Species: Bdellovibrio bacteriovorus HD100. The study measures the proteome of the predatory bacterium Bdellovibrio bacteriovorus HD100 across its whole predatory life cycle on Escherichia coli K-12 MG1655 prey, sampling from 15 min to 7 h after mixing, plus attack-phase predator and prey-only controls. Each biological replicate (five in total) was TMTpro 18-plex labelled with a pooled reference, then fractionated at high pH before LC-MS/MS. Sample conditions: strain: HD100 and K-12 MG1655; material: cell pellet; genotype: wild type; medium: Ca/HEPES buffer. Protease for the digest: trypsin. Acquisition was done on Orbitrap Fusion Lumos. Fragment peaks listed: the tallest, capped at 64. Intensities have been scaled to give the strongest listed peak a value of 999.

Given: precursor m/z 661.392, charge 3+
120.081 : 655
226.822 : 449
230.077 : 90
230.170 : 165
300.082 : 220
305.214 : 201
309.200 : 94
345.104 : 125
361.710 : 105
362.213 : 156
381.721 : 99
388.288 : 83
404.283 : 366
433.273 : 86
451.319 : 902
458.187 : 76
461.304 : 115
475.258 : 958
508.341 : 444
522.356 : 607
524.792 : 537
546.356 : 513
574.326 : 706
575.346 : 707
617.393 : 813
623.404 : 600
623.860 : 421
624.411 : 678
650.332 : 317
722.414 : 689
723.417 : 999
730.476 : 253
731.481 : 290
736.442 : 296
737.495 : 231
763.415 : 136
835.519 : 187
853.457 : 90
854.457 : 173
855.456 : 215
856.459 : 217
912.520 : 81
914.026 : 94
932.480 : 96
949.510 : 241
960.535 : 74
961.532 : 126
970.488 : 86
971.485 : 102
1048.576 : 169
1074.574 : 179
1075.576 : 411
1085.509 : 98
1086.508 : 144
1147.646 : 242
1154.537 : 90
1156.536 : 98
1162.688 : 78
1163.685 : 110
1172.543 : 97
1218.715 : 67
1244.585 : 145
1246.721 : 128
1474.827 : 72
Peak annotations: [(451.319, "y1"), (508.341, "y2"), (835.519, "y5"), (949.510, "b5"), (475.258, "b5++"), (1048.576, "b6"), (524.792, "b6++"), (1147.646, "b7"), (574.326, "b7++"), (1246.721, "b8"), (623.860, "b8++"), (1474.827, "b10"), (932.480, "b5-NH3"), (1218.715, "a8"), (305.214, "tag ion")]
Candidates, best first:
* (tmtpro)-REMLDVVVIDGK(tmtpro)	99%
Mods: a TMTpro tag on the N-terminus and a TMTpro tag on K12
Theoretical neutral mass: 1981.1527 Da
Share of listed intensity explained: 30%
Bond coverage: 6 of 11
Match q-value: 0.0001
Stretches of unproven order: R1-D5, I9-D10